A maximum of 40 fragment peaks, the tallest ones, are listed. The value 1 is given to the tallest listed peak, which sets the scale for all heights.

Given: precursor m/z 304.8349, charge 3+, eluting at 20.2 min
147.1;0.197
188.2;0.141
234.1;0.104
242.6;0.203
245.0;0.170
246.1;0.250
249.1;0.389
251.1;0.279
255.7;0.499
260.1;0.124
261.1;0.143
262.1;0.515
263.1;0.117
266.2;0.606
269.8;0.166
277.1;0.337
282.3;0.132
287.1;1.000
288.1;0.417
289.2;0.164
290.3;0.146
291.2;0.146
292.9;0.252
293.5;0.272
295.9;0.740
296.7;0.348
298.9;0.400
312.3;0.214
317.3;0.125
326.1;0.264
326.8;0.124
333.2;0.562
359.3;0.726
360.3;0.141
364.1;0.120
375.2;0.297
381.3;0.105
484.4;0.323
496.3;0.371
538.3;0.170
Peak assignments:
y2: 262.1
precursor-H2O^3: 298.9
y3: 375.2
b6^2: 326.1
y4^2 or y2-NH3: 245.0
b5: 538.3
b5^2: 269.8
b6-H2O^2: 317.3
Ranking:
  THGEILSR | high
Modifications: none | Calculated mass: 911.4825 Da | Precursor error: +0.4 ppm | Share of listed intensity explained: 18% | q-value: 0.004 | Order not shown by the fragments: T1-I5, S7-R8

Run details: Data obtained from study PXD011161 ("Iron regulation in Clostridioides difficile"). The sample originates from Clostridioides difficile 050-P50-2011. Sample conditions: material: cells (cytoplasmic proteome); genotype: wild type; treatment: high iron; dose: 15 µM iron; time: exponential growth phase; medium: Clostridium difficile minimal medium (CDMM). Cleavage enzyme: trypsin. The spectra come from LTQ Orbitrap Elite, and fragmentation was by CID. Fragment masses are of low resolution, good to about 0.5 m/z.